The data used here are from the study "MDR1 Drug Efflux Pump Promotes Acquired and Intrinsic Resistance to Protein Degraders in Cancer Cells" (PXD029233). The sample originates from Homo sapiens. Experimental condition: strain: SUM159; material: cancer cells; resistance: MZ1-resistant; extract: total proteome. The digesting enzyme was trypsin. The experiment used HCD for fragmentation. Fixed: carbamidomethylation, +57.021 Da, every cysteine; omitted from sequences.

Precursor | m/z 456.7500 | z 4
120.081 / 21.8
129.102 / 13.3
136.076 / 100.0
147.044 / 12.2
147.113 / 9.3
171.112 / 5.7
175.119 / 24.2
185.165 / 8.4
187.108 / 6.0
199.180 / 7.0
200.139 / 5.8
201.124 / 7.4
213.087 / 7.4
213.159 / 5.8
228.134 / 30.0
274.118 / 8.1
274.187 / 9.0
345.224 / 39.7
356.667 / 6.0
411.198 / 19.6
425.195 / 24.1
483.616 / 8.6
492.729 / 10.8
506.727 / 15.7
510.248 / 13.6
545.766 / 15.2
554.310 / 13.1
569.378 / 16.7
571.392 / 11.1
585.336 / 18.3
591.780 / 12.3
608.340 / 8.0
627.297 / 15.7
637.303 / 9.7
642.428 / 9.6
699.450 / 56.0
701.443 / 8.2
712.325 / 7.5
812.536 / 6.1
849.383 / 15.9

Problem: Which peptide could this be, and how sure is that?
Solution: YPDIRDDHIGALLAVR - firm

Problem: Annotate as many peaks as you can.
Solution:
175.119	y1
274.187	y2
345.224	y3
571.392	y5
642.428	y6
699.450	y7
812.536	y8
483.616	y13^3
554.310	y15^3
506.727	b8^2
591.780	b10^2
627.297	b11^2
171.112	int IG
213.087	int PD
712.325	int PDIRDD
136.076	imm. Y

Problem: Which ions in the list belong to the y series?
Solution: y1, y2, y3, y5, y6, y7, y8, y13 and y15.

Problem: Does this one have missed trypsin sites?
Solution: Cleavage was missed after R5, for a total of 1.

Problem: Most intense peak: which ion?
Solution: m/z 136.076 corresponds to imm. Y, i.e. the immonium ion of tyrosine.

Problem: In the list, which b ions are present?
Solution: b8, b10 and b11.